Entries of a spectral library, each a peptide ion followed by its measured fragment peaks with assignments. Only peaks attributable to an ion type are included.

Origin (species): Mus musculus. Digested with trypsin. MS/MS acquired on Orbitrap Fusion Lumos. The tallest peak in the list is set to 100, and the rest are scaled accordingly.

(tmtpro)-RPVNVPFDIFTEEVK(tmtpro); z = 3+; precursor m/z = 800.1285
mz 120.081 intens 18 immonium F
mz 203.103 intens 3 internal-TE-CO
mz 231.100 intens 4 internal-TE
mz 305.217 intens 7 cleaved tag
mz 360.156 intens 16 internal-PFD
mz 386.245 intens 5 b4++
mz 435.780 intens 5 b5++
mz 451.322 intens 38 y1+
mz 461.317 intens 5 b1+
mz 484.306 intens 6 b6++
mz 550.391 intens 17 y2+
mz 557.843 intens 3 b7++
mz 615.354 intens 100 b8++
mz 661.423 intens 4 y3-H2O+
mz 671.897 intens 17 b9++
mz 679.434 intens 17 y3+
mz 745.431 intens 7 b10++
mz 745.930 intens 7 b10++ isotope
mz 754.457 intens 8 b4-NH3+
mz 771.480 intens 7 b4+
mz 786.946 intens 5 b11-H2O++
mz 790.472 intens 3 y4-H2O+
mz 808.475 intens 10 y4+
mz 842.557 intens 17 a5+
mz 853.525 intens 8 b5-NH3+
mz 860.482 intens 3 b12++
mz 870.552 intens 7 b5+
mz 909.525 intens 12 y5+
mz 924.998 intens 3 b13++
mz 1056.591 intens 6 y6+
mz 1229.701 intens 31 b8+
mz 1342.787 intens 3 b9+
Certainty: almost certain

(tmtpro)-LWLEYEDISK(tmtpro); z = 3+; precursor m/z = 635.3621
mz 102.056 intens 27 immonium E
mz 136.076 intens 100 immonium Y
mz 245.078 intens 13 internal-ED
mz 265.120 intens 14 internal-EY-CO
mz 293.117 intens 11 internal-EY
mz 305.216 intens 26 cleaved tag
mz 390.301 intens 11 a1+
mz 418.301 intens 54 b1+
mz 451.322 intens 67 y1+
mz 538.352 intens 86 y2+
mz 576.387 intens 15 a2+
mz 604.380 intens 41 b2+
mz 717.460 intens 53 b3+
mz 846.508 intens 53 b4+
Certainty: almost certain

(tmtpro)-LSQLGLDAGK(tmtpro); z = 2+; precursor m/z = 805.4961
mz 101.071 intens 9 immonium Q
mz 305.216 intens 89 cleaved tag
mz 390.305 intens 64 a1+
mz 418.300 intens 100 b1+
mz 451.322 intens 55 y1+
mz 505.334 intens 35 b2+
mz 508.342 intens 36 y2+
mz 579.384 intens 56 y3+
mz 605.393 intens 21 a3+
mz 615.382 intens 10 b3-H2O+
mz 633.390 intens 66 b3+
mz 694.408 intens 36 y4+
mz 746.476 intens 32 b4+
mz 803.498 intens 33 b5+
mz 807.491 intens 13 y5+
mz 864.512 intens 48 y6+
mz 977.603 intens 16 y7+
mz 1031.603 intens 41 b7+
mz 1192.683 intens 15 y9+
Certainty: almost certain